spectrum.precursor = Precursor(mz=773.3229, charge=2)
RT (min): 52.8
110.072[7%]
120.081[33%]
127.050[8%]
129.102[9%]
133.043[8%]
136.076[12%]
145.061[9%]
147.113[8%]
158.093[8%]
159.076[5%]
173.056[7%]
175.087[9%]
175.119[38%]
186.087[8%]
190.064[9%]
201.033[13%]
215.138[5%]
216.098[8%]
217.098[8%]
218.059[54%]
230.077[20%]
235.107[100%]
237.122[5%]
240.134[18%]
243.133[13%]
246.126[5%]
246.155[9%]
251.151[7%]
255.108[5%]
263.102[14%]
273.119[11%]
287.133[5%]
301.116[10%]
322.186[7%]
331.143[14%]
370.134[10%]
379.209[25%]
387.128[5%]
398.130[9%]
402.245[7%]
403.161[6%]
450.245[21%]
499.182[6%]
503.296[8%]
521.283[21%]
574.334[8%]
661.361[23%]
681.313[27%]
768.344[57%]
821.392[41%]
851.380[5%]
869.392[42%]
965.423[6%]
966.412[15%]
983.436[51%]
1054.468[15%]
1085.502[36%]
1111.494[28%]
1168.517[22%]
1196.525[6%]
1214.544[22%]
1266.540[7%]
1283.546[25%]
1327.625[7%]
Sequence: DFN[Deamidated]GGANTSC[Carbamidomethyl]AAGFR
Probability: 0.99
Modifications: deamidation on N3 and carbamidomethylation on C10; Chemical formula: C63H92N20O24S; Theoretical neutral mass: 1544.6314 Da; Backbone bonds with an ion: 13 of 14; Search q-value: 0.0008; Neutral mass: 1544.631 Da
Peaks accounted for: 120.081 (imm. F), 133.043 (imm. C(cam)), 145.061 (internal N[Deamidated]G-CO), 158.093 (y1-NH3), 173.056 (internal N[Deamidated]G), 175.119 (y1), 186.087 (internal AN), 216.098 (internal NT), 230.077 (internal N[Deamidated]GG), 235.107 (a2), 263.102 (b2), 287.133 (internal ANT), 301.116 (internal N[Deamidated]GGA), 322.186 (y2), 379.209 (y3), 450.245 (y4), 521.283 (y5), 681.313 (y6), 768.344 (y7), 851.380 (y8-H2O), 869.392 (y8), 965.423 (y9-H2O), 966.412 (y9-NH3), 983.436 (y9), 1054.468 (y10), 1111.494 (y11), 1168.517 (y12), 1283.546 (y13)

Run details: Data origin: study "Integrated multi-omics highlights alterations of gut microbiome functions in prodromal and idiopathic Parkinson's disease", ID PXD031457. Multi-omics study (metagenomics, metatranscriptomics, metabolomics and metaproteomics) of fecal microbiomes from people with Parkinson's disease, people with idiopathic REM sleep behaviour disorder (a prodrome of Parkinson's disease) and healthy controls. These runs are label-free metaproteomics of stool samples, aimed at functional differences of the gut microbiome between the groups. Recorded for this sample: organism: human gut metagenome; material: feces. Digest: trypsin. Measured on Q Exactive HF.